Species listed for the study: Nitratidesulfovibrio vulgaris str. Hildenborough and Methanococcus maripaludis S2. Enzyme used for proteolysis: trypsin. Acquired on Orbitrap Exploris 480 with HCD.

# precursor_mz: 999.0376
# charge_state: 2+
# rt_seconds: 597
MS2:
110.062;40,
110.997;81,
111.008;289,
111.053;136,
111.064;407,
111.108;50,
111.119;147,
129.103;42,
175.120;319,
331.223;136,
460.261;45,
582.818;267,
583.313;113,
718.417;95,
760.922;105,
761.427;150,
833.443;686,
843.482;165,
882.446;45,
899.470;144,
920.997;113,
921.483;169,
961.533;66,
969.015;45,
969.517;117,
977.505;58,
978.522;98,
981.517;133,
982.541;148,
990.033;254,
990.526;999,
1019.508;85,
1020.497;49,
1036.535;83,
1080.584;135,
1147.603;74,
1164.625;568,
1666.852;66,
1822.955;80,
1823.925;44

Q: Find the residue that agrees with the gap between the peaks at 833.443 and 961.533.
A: The step is 128.090; lysine (K) has residue mass 128.095 and matches it.

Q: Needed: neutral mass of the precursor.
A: In daltons, 1996.061, from (m/z − 1.00728) × 2.

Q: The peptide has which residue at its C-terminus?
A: That is arginine (R).

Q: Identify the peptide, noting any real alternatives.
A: IAYEKLDKHPVNEERR
Confidence: 99%

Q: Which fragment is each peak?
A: 990.53 = prec-NH3(2+), 833.44 = b7, 1164.63 = y9, 175.12 = y1, 582.82 = y9(2+), 990.03 = prec-H2O(2+), 761.43 = y12(2+) iso1, 899.47 = y7, 331.22 = y2, 1080.58 = b9-H2O, 760.92 = y12(2+), 718.42 = b6, 1019.51 = y8-NH3, 1036.54 = y8, 1822.96 = b15, 1147.60 = y9-NH3, 961.53 = b8, 1666.85 = b14, 882.45 = y7-NH3, 460.26 = y3